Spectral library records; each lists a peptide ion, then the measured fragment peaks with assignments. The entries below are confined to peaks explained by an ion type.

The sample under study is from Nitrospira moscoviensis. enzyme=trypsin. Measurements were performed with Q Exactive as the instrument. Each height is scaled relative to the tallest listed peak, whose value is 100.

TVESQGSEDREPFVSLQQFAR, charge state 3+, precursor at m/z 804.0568
173.127  100 (a2)
175.118  9 (y1)
201.122  39 (b2)
330.165  6 (b3)
521.280  5 (y4)
632.308  7 (y5-NH3)
649.341  8 (y5)
739.394  12 (y12 2+)
762.426  5 (y6)
796.908  6 (y13 2+)
849.454  24 (y7)
904.942  8 (y15 2+)
933.458  31 (y16 2+)
948.522  7 (y8)
988.971  8 (y17-NH3 2+)
997.490  6 (y17 2+)
997.991  9 (y17 2+ isotope)
1041.003  20 (y18 2+)
1041.500  34 (y18 2+ isotope)
1096.530  6 (y19-H2O 2+)
1097.010  15 (y19-NH3 2+)
1105.517  40 (y19 2+)
1192.644  11 (y10)
P(correct): 99%

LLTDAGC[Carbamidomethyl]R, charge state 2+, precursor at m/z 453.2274
74.060  3 (immonium T)
86.097  100 (immonium L/I)
112.087  4 (immonium R-NH3)
158.092  3 (y1-NH3)
175.118  13 (y1)
199.180  35 (a2)
227.174  7 (b2)
392.170  4 (y3)
463.207  29 (y4)
578.231  6 (y5)
679.276  17 (y6)
792.354  3 (y7)
P(correct): 99%

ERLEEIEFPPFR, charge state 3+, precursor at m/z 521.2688
120.080  100 (immonium F)
175.118  30 (y1)
258.650  32 (y4 2+)
402.210  8 (y3-NH3)
419.238  31 (y3)
499.267  8 (y4-NH3)
516.291  61 (y4)
528.269  13 (b4)
629.321  14 (a5)
657.317  46 (b5)
663.357  21 (y5)
770.402  18 (b6)
871.445  11 (a7)
899.447  34 (b7)
P(correct): 99%